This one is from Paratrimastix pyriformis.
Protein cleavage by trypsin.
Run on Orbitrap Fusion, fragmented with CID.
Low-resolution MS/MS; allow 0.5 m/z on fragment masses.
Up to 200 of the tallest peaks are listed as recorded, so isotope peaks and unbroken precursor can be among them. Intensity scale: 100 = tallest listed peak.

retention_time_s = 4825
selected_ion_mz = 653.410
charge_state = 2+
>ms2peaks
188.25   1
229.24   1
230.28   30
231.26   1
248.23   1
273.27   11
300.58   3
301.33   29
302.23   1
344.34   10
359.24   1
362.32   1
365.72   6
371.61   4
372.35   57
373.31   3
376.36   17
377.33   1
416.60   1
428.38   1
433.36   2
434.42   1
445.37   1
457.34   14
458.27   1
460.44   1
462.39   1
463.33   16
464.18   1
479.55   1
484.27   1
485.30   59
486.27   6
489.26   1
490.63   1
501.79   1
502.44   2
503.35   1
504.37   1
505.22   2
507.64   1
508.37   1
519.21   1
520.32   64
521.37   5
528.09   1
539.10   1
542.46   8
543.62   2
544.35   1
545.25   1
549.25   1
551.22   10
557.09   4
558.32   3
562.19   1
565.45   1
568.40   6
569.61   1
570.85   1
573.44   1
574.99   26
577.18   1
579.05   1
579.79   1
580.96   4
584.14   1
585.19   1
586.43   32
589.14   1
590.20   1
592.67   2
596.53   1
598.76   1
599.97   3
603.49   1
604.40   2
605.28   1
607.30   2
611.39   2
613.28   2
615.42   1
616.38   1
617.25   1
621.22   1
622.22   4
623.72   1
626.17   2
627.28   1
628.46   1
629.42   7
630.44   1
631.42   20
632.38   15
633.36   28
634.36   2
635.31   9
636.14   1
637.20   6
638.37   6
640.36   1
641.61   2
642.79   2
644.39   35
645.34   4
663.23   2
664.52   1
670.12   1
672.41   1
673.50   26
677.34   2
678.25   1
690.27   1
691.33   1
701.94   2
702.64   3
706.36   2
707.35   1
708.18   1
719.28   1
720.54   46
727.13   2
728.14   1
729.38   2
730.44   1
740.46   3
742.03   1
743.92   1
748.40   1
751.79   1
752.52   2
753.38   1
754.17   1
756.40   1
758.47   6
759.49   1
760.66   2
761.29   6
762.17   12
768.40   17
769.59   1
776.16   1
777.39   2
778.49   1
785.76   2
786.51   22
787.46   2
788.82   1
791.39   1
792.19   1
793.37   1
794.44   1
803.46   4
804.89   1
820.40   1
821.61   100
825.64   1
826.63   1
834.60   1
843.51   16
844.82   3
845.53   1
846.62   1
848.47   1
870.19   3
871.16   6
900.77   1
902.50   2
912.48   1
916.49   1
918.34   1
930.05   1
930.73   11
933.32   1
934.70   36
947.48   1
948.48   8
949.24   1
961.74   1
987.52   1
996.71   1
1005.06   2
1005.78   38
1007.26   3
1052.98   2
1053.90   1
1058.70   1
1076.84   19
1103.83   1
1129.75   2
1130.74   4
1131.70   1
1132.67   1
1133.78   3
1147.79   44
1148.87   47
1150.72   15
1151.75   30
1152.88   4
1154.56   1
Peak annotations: y1 at 376.36, y2 at 463.33, y3 at 520.32, y4 at 633.36, y5 at 720.54, y6 at 821.61, y7 at 934.70, y8 at 1005.78, b1 at 301.33, b2 at 372.35, b3 at 485.30, b4 at 586.43, b5 at 673.50, b6 at 786.51, b7 at 843.51, b8 at 930.73, y3-H2O at 502.44, b4-H2O at 568.40, a1 at 273.27, a2 at 344.34, a3 at 457.34, precursor-H2O²⁺ at 644.39, b2 iso1 at 373.31, y1 iso1 at 377.33, y2 iso1 at 464.18, b3 iso1 at 486.27, y3-H2O iso1 at 503.35, y3 iso1 at 521.37, y4 iso1 at 634.36, b6 iso1 at 787.46
Likeliest peptide: [TMT6plex]-AAITSLGSK[TMT6plex]
Est. probability: 99%
Modified residues: a TMT 6/10/11-plex tag on the N-terminus and a TMT 6/10/11-plex tag on K9
Elemental formula: C52[13C]8H106N12[15N]2O17
Backbone bonds with an ion: 8 of 8
Protein match: Uncharacterized protein (PAPYR_757, A0ABQ8UYV0)
Position in protein: 780-788
Taxon: Paratrimastix pyriformis
Observed mass: 1304.805 Da
Order not fixed by the main ion series: none